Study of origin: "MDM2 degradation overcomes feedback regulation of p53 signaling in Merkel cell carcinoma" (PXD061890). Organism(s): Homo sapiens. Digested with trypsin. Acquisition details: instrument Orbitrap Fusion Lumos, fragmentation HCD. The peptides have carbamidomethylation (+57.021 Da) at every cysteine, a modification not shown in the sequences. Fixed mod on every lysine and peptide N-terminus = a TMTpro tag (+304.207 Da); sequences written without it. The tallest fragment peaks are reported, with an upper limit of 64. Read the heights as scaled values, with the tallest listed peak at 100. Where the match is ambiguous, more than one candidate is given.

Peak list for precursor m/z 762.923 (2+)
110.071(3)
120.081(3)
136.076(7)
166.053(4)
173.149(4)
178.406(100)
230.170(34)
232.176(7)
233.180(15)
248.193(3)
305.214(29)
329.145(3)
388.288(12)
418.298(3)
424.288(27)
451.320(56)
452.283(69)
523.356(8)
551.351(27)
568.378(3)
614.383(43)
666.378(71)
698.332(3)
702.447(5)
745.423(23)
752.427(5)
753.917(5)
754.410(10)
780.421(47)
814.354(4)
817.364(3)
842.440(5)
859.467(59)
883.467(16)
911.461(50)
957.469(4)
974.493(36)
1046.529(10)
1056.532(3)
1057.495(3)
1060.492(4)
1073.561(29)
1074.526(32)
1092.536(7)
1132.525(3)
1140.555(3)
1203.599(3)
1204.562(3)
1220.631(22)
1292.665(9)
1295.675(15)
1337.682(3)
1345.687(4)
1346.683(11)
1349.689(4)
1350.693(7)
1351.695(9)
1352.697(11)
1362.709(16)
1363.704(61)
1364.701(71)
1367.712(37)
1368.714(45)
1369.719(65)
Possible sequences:
  FVDNMYK (0.99)
Chemical formula: C58[13C]14H111N11[15N]4O18S | Monoisotopic mass: 1523.8303 Da | Intensity explained: 52% | Bond coverage: 6 of 6 | From protein: G-patch domain and KOW motifs-containing protein (GPKOW, Q92917) | Protein's organism: Homo sapiens
Interpreted peaks:
451.320  y1
614.383  y2
745.423  y3
859.467  y4
974.493  y5
1073.561  y6
452.283  b1
551.351  b2
666.378  b3
780.421  b4
911.461  b5
1074.526  b6
842.440  y4-NH3
957.469  y5-NH3
1057.495  b6-NH3
424.288  a1
523.356  a2
752.427  a4
883.467  a5
1046.529  a6
753.917  precursor-H2O^2
754.410  precursor-NH3^2
329.145  internal-VDN
120.081  immonium F
136.076  immonium Y
305.214  cleaved tag